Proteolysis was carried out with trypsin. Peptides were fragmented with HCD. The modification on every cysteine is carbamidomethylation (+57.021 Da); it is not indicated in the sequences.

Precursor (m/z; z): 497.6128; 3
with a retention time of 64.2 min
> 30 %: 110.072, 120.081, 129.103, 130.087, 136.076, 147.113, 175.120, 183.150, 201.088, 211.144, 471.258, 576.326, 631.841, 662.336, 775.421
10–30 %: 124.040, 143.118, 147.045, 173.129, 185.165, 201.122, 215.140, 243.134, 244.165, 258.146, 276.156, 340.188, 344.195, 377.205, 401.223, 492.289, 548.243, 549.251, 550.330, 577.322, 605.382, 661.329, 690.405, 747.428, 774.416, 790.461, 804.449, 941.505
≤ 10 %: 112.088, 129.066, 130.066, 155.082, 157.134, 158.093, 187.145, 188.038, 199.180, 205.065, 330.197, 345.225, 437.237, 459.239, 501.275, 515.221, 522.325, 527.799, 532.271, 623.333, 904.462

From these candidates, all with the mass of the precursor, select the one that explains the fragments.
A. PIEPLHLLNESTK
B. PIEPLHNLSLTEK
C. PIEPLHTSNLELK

Candidate B: PIEPLHNLSLTEK. Matching the b and y ions to the spectrum gives 11 for A, 16 for B and 11 for C.

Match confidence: firm
Peak assignments:
mz,ion
147.113,y1
276.156,y2
377.205,y3
577.322,y5
690.405,y6
804.449,y7
941.505,y8
471.258,y8++
527.799,y9++
576.326,y10++
211.144,b2
340.188,b3
437.237,b4
550.330,b5
344.195,b6++
501.275,b9++
129.103,y1-H2O
130.087,y1-NH3
258.146,y2-H2O
631.841,y11-H2O++
183.150,a2
173.129,internal LS-CO
187.145,internal LT-CO
201.122,internal LS
215.140,internal LT
243.134,internal IE
110.072,imm. H